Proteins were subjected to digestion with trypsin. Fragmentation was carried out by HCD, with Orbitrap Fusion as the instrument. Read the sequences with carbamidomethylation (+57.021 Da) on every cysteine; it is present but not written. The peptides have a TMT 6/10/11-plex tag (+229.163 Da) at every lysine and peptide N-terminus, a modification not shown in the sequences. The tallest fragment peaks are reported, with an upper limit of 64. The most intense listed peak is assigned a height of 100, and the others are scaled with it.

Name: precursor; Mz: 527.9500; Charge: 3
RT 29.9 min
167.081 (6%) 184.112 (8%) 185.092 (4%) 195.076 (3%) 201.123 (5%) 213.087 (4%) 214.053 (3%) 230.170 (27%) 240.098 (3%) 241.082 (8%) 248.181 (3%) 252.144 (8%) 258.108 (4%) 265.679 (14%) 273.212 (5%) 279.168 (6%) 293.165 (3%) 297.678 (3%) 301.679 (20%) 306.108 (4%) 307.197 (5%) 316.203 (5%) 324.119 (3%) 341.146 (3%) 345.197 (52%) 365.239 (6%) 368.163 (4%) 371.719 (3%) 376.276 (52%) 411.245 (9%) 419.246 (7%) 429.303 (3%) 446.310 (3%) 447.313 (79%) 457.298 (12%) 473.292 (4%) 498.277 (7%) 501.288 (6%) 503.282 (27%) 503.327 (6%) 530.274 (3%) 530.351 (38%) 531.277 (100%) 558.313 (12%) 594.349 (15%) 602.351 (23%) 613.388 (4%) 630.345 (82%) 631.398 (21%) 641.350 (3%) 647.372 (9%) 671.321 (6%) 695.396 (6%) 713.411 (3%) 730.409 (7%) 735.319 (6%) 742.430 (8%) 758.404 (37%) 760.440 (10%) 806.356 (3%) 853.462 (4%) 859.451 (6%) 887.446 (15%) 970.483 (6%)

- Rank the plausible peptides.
  DWVQETM[Oxidation]AK
Chance of being right: 0.99
Competing matches: none found

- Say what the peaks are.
  y1	376.276
y2	447.313
y3	594.349
y3^2	297.678
y4	695.396
b1	345.197
b2	531.277
b3	630.345
b4	758.404
b5	887.446
y2-H2O	429.303
y3-CH4SO	530.351
y3-CH4SO^2	265.679
y4-CH4SO	631.398
y5-CH4SO	760.440
b6-H2O	970.483
a2	503.282
a3	602.351
a4	730.409
a5	859.451
internal QE-H2O	240.098
internal QE	258.108
tag ion	230.170

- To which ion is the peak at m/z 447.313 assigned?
  It is y2 at m/z 447.313: the last 2 residues (AK), charge 1+.

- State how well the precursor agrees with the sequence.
  The calculated m/z equals 527.9498; accordingly, the error equals +0.5 ppm.

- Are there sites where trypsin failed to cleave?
  Missed cleavages: none.

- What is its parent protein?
  Haptoglobin (Hp, P06866), residues 338 to 346.